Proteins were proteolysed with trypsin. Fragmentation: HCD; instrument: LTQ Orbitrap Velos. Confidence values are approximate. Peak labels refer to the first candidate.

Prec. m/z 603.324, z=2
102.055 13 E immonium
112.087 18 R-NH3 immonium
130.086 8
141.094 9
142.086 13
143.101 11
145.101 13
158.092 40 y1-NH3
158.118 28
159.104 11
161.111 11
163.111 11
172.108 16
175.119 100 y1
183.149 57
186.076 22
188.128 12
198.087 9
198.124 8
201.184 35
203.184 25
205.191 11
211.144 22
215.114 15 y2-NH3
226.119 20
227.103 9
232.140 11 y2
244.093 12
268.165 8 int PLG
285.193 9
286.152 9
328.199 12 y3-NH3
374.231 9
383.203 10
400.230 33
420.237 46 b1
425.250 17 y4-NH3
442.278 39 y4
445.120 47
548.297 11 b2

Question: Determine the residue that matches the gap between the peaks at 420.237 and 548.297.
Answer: With a residue mass of 128.059, glutamine (Q) matches the gap of 128.060.

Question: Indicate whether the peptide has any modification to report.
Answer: Yes. To report: an iTRAQ 8-plex tag on the N-terminus.

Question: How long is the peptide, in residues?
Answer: Residue count: 8.

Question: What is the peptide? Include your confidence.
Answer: [+304.2054]-DQSEPLGR
Estimated confidence: 99%

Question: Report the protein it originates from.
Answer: 2',5'-phosphodiesterase 12 (Pde12, Q6AXQ5, Rattus norvegicus), residues 65 to 72.

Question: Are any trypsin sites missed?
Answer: Count: 0.

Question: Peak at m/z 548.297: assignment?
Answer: Assignment for m/z 548.297: b2, i.e. the first 2 residues (DQ), charge 1+.